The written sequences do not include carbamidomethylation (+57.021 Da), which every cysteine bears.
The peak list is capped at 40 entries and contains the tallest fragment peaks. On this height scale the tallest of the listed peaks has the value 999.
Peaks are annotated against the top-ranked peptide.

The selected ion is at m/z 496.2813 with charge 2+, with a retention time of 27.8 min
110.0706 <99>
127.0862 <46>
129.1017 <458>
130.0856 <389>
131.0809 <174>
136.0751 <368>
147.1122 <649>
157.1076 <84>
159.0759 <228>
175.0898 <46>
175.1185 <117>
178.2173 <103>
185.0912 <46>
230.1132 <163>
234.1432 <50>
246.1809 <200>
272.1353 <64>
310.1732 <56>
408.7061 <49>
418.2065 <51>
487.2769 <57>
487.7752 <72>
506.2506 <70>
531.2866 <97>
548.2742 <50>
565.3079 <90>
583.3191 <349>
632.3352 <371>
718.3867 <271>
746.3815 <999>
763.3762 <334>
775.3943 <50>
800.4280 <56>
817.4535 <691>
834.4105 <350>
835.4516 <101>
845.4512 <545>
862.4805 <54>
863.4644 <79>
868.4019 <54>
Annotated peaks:
147.1122	y1 +K
246.1809	y2 +V
835.4516	y7
583.3191	b5
746.3815	b6 +Y
845.4512	b7 +V
129.1017	y1-H2O
130.0856	y1-NH3
565.3079	b5-H2O
718.3867	a6
817.4535	a7
487.2769	parent-H2O^2+
136.0751	Y immonium
Peptide: RPLESYVK
Estimated confidence: 0.99
Mods: none
Chemical formula: C45H74N12O13
Share of listed intensity explained: 63%
Backbone bonds with an ion: 4 of 7
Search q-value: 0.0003
Organism: Homo sapiens
Residues whose order the peaks leave open: P2-S5

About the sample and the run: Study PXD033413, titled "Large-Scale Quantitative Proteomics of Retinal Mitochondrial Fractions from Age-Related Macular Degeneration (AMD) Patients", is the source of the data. Sampled organism(s): Homo sapiens. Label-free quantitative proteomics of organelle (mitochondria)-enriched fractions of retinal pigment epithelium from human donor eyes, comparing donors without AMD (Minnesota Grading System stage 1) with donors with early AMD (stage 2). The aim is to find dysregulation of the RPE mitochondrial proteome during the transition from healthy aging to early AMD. Recorded for this sample: material: retinal pigment epithelium, organelle-enriched fraction; clinical group: no AMD (Minnesota Grading System stage 1). The proteins had been digested by trypsin. Instrument of acquisition: Orbitrap Fusion Lumos.